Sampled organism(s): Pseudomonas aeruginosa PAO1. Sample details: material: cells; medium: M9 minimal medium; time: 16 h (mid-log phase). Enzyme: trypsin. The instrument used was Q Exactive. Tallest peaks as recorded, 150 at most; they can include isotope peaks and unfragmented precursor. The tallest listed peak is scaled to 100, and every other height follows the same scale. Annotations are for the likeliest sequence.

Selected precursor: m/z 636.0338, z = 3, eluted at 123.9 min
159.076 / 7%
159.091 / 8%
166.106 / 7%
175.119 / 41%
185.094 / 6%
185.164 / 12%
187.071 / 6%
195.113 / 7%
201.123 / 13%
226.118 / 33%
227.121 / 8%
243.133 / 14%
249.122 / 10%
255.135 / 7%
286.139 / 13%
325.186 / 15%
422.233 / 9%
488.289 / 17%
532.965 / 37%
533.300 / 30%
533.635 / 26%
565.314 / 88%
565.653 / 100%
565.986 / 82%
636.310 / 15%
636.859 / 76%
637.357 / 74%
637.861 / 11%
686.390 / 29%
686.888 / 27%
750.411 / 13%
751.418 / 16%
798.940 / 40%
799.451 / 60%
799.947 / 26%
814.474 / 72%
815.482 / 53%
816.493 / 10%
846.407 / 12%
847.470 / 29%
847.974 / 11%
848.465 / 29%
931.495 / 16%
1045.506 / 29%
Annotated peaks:
175.119  y1 +R
488.289  y8++
686.390  y12++
750.411  y13++ +Q
798.940  y14++ +P
532.965  y14+++
847.470  y15++ +P
565.314  y15+++
185.164  a2
325.186  int. PQV
533.300  y14+++ iso1
533.635  y14+++ iso2
565.653  y15+++ iso1
565.986  y15+++ iso2
686.888  y12++ iso1
847.974  y15++ iso1
Best candidate: IVPPQVPAEYSLRPAIR
Assignment confidence: 90%
Modified residues: none
Formula: C88H144N24O23
Share of listed intensity explained: 48%
Cleavages seen: 6 of 16
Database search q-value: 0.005
Measured neutral mass: 1905.080 Da
Residues whose order the peaks leave open: I1-V2, V6-E9, Y10-I16